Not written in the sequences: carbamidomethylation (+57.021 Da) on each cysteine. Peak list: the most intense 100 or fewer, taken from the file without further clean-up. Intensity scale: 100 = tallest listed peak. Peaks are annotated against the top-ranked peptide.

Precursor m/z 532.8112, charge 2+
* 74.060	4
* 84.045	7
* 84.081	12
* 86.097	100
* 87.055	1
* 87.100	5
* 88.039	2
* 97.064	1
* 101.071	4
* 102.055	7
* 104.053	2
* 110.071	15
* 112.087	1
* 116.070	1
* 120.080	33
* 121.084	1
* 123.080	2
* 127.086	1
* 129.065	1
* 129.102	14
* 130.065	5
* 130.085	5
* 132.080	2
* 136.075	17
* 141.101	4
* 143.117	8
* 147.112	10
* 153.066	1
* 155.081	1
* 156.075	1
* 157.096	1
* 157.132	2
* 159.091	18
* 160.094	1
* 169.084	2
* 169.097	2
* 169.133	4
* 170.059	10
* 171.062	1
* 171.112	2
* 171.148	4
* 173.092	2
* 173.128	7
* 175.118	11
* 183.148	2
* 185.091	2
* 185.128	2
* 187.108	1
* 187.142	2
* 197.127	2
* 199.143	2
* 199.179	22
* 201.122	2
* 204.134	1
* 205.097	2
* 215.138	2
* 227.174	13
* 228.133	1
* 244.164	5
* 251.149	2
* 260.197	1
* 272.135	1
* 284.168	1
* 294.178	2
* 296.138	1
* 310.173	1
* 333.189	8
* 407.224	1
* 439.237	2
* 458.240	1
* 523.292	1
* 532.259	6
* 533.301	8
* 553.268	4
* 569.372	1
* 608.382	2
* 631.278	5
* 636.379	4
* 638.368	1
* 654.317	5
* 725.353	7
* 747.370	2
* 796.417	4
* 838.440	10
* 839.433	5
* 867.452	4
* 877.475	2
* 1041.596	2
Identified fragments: 147.112: y(1) +K, 333.189: y(2) +W, 553.268: y(4) +GY, 654.317: y(5) +T, 725.353: y(6) +A, 838.440: y(7) +L, 227.174: b(2) +LL, 569.372: b(6), 129.102: y(1)-H2O, 130.085: y(1)-NH3, 199.179: a(2), 155.081: internal AT-H2O, 157.132: internal LA-CO, 173.092: internal AT, 185.128: internal LA, 74.060: immonium T, 84.081: immonium K-NH3, 86.097: immonium L/I, 136.075: immonium Y, 159.091: immonium W, 87.100: immonium L/I 13C, 160.094: immonium W 13C
Peptide call: LLLATGYWK (confidence 0.99)
Modified residues: none | Error: +1.2 ppm | Intensity explained: 53% | From protein: Tubulin--tyrosine ligase (Ttl, P38585) | Location: 20-28 | Protein's organism: Mus musculus | Observed mass: 1063.608 Da | Order not fixed by the main ion series: none

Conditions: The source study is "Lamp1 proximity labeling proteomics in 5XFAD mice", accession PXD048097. The sample originates from Mus musculus. Recorded for this sample: treatment: proximity labeling with Lamp1 bait. For digestion, trypsin was used. These are HCD spectra acquired on Q Exactive.